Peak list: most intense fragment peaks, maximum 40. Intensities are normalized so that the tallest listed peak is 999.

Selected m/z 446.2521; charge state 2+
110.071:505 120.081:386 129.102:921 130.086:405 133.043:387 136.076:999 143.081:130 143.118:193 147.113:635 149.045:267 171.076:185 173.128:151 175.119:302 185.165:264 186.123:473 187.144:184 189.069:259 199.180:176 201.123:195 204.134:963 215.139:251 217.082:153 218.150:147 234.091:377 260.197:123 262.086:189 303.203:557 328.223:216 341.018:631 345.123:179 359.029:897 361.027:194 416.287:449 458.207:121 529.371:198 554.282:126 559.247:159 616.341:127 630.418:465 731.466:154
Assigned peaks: 147.113 [y1 +K]; 204.134 [y2 +G]; 303.203 [y3 +V]; 416.287 [y4 +L]; 529.371 [y5 +I]; 630.418 [y6 +T]; 731.466 [y7 +T]; 262.086 [b2 +C(cam)T]; 129.102 [y1-H2O]; 130.086 [y1-NH3]; 186.123 [y2-H2O]; 345.123 [b3-H2O]; 458.207 [b4-H2O]; 133.043 [a1]; 234.091 [a2]; 328.223 [internal TIL]
Sequence: C(cam)TTILVGK [confident]
Chemical formula: C38H70N10O12S
Theoretical neutral mass: 890.4895 Da
Share of listed intensity explained: 49%
Backbone bonds with an ion: 7 of 7
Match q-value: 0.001
Order not fixed by the main ion series: none

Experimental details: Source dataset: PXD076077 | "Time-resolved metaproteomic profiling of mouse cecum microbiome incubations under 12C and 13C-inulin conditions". The protease here was trypsin. Fragment spectra were generated by HCD and measured on Orbitrap Fusion.